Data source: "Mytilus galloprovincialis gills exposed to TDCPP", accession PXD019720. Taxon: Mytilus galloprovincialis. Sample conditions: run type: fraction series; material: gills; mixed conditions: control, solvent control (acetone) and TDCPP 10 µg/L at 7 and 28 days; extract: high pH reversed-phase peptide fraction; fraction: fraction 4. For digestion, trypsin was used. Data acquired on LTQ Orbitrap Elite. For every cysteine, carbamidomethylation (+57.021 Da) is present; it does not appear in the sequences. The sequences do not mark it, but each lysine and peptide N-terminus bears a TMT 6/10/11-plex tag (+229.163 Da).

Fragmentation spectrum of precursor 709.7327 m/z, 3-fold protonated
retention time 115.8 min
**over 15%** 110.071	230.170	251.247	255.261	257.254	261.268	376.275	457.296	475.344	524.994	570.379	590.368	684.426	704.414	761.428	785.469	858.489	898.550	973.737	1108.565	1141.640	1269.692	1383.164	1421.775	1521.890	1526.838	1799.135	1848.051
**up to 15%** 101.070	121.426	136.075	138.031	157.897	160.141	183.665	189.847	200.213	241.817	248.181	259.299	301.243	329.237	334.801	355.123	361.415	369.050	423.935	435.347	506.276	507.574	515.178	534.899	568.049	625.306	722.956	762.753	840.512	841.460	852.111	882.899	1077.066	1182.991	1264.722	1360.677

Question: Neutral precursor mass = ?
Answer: 2126.176 Da, obtained as 3 × (m/z − 1.00728).

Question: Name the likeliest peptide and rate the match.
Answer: VQLNTLQNEPGNDVK (confidence 0.99)

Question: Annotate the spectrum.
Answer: 101.07 (Q immonium) | 230.17 (cleaved tag) | 301.24 (a1) | 329.24 (b1) | 376.28 (y1) | 457.30 (b2) | 475.34 (y2) | 570.38 (b3) | 590.37 (y3) | 684.43 (b4) | 704.41 (y4) | 761.43 (y5) | 785.47 (b5) | 841.46 (y6-17) | 858.49 (y6) | 898.55 (b6) | 1269.69 (b9)

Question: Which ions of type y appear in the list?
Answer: y1, y2, y3, y4, y5 and y6.